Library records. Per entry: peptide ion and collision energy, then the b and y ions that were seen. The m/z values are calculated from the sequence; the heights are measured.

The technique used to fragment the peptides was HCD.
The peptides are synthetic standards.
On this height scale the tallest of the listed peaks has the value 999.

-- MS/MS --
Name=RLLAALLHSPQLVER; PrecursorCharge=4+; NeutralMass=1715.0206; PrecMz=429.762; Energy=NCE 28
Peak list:
403.230/999 <y3+>
600.864/983 <b11++>
516.314/755 <y4+>
454.314/709 <b4+>
525.351/627 <b5+>
304.162/562 <y2+>
383.277/505 <b3+>
488.309/461 <b9++>
175.119/297 <y1+>
536.835/270 <b10++>
828.457/222 <y7+>
483.262/208 <y8++>
270.192/197 <b2+>
741.425/192 <y6+>
539.804/163 <y9++>
444.793/156 <b8++>
751.519/156 <b7+>
596.346/150 <y10++>
631.864/136 <y11++>
657.406/135 <b12++>
202.119/98 <y3++>
975.610/93 <b9+>
638.435/91 <b6+>
888.578/65 <b8+>
965.516/50 <y8+>
667.383/46 <y12++>
258.661/37 <y4++>
263.179/20 <b5++>
227.660/19 <b4++>

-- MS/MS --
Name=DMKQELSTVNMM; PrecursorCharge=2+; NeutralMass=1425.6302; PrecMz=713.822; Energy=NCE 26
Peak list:
281.099/999 <y2+>
639.297/812 <b11++>
745.355/745 <b6+>
1146.546/679 <b10+>
395.142/644 <y3+>
573.777/521 <b10++>
1032.503/433 <b9+>
150.058/342 <y1+>
632.271/314 <b5+>
933.435/312 <b8+>
832.387/310 <b7+>
682.290/221 <y6+>
516.755/201 <b9++>
503.228/143 <b4+>
595.258/105 <y5+>
494.210/105 <y4+>
1180.570/91 <y10+>
375.170/90 <b3+>
795.374/83 <y7+>
247.075/82 <b2+>
1277.586/72 <b11+>
1052.475/49 <y9+>
467.221/46 <b8++>
373.181/36 <b6++>

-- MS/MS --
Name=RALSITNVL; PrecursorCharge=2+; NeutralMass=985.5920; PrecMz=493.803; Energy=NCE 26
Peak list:
756.436/999 <b7+>
541.346/216 <b5+>
855.505/215 <b8+>
132.102/127 <y1+>
428.256/127 <b8++>
428.262/127 <b4+>
642.393/108 <b6+>
231.170/81 <y2+>
321.700/51 <b6++>
378.722/42 <b7++>
341.230/21 <b3+>

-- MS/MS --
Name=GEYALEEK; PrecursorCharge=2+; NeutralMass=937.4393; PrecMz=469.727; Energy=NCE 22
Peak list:
752.383/999 <y6+>
187.071/631 <b2+>
589.319/504 <y5+>
376.695/484 <y6++>
518.282/307 <y4+>
350.135/153 <b3+>
405.198/108 <y3+>
276.155/96 <y2+>
421.172/94 <b4+>
147.113/58 <y1+>

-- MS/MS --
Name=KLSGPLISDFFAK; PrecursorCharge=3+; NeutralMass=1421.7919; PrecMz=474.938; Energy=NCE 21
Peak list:
596.377/999 <b6+>
714.346/862 <y6+>
627.314/161 <y5+>
827.430/159 <y7+>
357.676/152 <y6++>
483.293/144 <b5+>
709.461/134 <b7+>
386.240/133 <b4+>
414.219/129 <y7++>
512.287/117 <y4+>
242.150/75 <b5++>
355.234/47 <b7++>
398.750/41 <b8++>
298.692/38 <b6++>
365.218/34 <y3+>
218.150/26 <y2+>
147.113/17 <y1+>
940.514/13 <y8+>
329.218/7 <b3+>
242.186/6 <b2+>
314.160/6 <y5++>
519.287/5 <y9++>
911.520/4 <b9+>
796.493/4 <b8+>
638.850/4 <b12++>
456.263/4 <b9++>
256.647/4 <y4++>
1058.588/3 <b10+>
529.798/3 <b10++>
547.798/2 <y10++>
591.314/2 <y11++>
603.332/2 <b11++>
647.856/2 <y12++>
183.113/1 <y3++>
1205.656/1 <b11+>
470.761/1 <y8++>

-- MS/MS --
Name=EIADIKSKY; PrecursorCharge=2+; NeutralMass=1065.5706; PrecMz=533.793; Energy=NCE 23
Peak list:
824.451/999 <y7+>
243.134/361 <b2+>
182.081/286 <y1+>
753.414/278 <y6+>
412.729/270 <y7++>
638.387/225 <y5+>
885.504/183 <b8+>
443.256/154 <b8++>
469.271/143 <y8++>
397.208/109 <y3+>
429.198/97 <b4+>
542.282/60 <b5+>
377.211/46 <y6++>
757.409/45 <b7+>
310.176/45 <y2+>
319.697/43 <y5++>
314.171/38 <b3+>

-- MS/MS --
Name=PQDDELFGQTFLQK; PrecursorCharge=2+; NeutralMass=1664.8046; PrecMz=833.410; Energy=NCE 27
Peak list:
821.452/999 <y7+>
968.520/908 <y8+>
226.119/813 <b2+>
1440.701/726 <y12+>
456.173/548 <b4+>
585.215/463 <b5+>
1081.604/436 <y9+>
341.146/422 <b3+>
698.299/372 <b6+>
275.171/325 <y2+>
636.372/313 <y5+>
388.255/278 <y3+>
1210.647/251 <y10+>
845.368/240 <b7+>
535.324/233 <y4+>
1325.674/209 <y11+>
147.113/193 <y1+>
1030.448/130 <b9+>
784.883/112 <y13++>
764.430/109 <y6+>
1278.564/94 <b11+>
1131.495/88 <b10+>
1568.759/82 <y13+>
1391.648/81 <b12+>
1519.706/52 <b13+>
902.389/43 <b8+>